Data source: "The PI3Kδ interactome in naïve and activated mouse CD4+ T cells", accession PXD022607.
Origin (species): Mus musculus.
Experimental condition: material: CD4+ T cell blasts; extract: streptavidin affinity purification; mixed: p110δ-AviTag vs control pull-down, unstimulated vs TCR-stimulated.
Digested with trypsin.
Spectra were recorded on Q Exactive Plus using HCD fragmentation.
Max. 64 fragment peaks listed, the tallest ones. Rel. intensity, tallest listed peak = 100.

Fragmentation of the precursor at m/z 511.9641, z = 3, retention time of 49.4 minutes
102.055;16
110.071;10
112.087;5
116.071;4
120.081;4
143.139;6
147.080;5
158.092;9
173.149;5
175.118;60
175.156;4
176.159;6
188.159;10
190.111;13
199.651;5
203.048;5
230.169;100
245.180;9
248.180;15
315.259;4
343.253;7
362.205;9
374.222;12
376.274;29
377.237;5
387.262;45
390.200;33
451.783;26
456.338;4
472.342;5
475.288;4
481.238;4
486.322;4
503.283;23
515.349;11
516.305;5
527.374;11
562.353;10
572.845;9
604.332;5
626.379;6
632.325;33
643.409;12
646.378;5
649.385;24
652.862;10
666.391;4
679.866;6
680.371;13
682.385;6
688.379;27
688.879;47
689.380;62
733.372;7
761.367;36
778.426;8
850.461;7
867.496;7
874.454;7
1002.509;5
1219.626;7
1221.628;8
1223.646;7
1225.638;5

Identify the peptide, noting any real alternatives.
* (+229.16)-C(+57.02)LEELQK(+229.16)R, 99%

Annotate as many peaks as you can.
230.169 = intact tag; 175.118 = y1; 387.262 = y4 2+; 761.367 = b4; 632.325 = b3; 390.200 = b1; 451.783 = y5 2+; 503.283 = b2; 102.055 = immonium E; 643.409 = y3-NH3; 515.349 = y2-NH3; 158.092 = y1-NH3; 572.845 = y7 2+; 362.205 = a1; 874.454 = b5; 733.372 = a4; 112.087 = immonium R-NH3; 604.332 = a3; 1002.509 = b6; 516.305 = y6 2+; 475.288 = a2

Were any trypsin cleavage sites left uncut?
The peptide has 1, after K7.

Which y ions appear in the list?
y1, y4, y5, y6 and y7.

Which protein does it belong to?
Proteasome subunit beta type-2 (Psmb2, Q9R1P3), residues 163 to 170.

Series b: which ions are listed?
b1, b2, b3, b4, b5 and b6.